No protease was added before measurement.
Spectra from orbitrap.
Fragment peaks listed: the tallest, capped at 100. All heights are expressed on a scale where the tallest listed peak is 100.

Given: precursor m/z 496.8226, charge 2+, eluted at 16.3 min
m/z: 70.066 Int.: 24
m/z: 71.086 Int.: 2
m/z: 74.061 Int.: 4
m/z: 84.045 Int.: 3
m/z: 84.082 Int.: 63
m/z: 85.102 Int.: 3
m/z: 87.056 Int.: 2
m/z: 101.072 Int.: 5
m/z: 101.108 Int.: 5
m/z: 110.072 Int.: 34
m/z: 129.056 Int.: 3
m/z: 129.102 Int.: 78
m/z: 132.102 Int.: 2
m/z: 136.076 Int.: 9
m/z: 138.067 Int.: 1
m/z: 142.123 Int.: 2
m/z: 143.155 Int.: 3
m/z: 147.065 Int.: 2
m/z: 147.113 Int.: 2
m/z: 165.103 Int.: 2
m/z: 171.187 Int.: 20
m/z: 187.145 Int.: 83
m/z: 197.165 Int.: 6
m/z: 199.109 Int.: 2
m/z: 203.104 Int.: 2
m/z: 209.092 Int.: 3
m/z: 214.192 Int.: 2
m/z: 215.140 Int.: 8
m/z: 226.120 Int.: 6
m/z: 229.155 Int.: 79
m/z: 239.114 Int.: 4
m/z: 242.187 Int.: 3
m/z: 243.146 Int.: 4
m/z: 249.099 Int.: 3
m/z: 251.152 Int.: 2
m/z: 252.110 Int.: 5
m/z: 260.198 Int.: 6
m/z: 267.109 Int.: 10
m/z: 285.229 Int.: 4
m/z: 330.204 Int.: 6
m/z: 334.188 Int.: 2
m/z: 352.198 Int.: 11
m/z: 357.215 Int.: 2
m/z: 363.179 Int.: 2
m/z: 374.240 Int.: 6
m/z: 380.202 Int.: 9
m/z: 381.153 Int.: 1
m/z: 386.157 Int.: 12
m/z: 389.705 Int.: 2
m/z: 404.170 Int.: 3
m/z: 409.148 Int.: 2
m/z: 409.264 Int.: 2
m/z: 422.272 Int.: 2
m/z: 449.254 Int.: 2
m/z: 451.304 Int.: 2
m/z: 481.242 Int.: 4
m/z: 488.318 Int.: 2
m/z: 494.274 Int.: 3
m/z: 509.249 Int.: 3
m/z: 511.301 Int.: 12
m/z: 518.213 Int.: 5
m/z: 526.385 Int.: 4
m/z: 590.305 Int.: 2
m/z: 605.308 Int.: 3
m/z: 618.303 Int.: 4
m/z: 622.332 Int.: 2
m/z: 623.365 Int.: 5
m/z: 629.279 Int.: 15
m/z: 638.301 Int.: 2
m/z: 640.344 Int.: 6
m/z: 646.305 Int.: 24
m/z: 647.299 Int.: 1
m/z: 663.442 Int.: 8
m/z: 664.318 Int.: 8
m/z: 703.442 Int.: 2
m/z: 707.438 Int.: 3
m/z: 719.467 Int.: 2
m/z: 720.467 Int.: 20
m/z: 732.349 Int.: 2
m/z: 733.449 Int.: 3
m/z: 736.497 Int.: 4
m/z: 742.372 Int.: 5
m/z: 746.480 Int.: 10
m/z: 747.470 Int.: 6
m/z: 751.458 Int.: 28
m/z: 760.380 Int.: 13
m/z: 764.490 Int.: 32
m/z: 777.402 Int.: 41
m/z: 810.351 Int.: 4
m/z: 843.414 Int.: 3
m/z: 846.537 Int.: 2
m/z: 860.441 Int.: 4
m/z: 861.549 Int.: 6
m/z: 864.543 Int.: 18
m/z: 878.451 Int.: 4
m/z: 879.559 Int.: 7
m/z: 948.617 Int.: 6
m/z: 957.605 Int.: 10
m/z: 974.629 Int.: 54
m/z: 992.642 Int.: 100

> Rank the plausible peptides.
* KIKRHTPL [high]

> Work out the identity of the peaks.
70.066 P immonium | 74.061 T immonium | 84.082 K-NH3 immonium | 101.108 a1 | 110.072 H immonium | 132.102 y1 | 214.192 a2 | 229.155 y2 | 242.187 b2 | 330.204 y3 | 374.240 b6-NH3^2+ | 422.272 b7-H2O^2+ | 449.254 y4-H2O | 526.385 b4 | 623.365 y5 | 663.442 b5 | 733.449 y6-H2O | 736.497 a6 | 746.480 b6-H2O | 747.470 b6-NH3 | 751.458 y6 | 764.490 b6 | 846.537 y7-H2O | 861.549 b7 | 864.543 y7 | 992.642 precursor

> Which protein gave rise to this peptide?
Small ubiquitin-related modifier 3 (SUMO3, P55854), residues 32 to 39 (not unique: other genes encoding it, 1).

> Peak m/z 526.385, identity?
The identity of the m/z 526.385 peak is b4: the first 4 residues (KIKR), charge 1+.

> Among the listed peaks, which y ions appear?
y1, y2, y3, y5, y6 and y7.

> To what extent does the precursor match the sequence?
The calculated value is m/z 496.8218, and the resulting error is +1.6 ppm.